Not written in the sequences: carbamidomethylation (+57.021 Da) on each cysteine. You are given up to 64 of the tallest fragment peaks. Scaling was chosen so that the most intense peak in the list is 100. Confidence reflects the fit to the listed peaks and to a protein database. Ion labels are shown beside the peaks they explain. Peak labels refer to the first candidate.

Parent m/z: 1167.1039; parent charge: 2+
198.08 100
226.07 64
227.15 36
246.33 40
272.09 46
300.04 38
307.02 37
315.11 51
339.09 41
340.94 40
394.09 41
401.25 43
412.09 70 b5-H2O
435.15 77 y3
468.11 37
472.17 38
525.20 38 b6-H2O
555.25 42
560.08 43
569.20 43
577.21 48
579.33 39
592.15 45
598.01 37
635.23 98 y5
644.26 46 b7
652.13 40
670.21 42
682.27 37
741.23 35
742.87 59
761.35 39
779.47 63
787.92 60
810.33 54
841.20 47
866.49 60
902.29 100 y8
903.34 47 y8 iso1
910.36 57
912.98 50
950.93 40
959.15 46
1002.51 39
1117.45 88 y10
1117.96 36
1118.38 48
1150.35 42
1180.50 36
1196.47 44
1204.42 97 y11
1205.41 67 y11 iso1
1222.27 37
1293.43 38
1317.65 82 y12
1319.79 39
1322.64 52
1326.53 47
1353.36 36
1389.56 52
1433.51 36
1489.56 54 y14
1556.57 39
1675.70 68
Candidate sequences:
* SAASILTSLTALSSQPVAAEEMR, 90%
PTMs: none
Elemental formula: C98H169N27O36S
Theoretical neutral mass: 2332.1944 Da
Precursor mass error: -0.5 ppm
Matched intensity: 27%
Cleavages seen: 8 of 22
Taxon: Trichodesmium erythraeum

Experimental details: The sample was obtained from Trichodesmium erythraeum IMS101. The sample: strain: IMS101. Digested with trypsin. Acquisition was done on Orbitrap Fusion. Fragment m/z values are accurate only to about 0.5.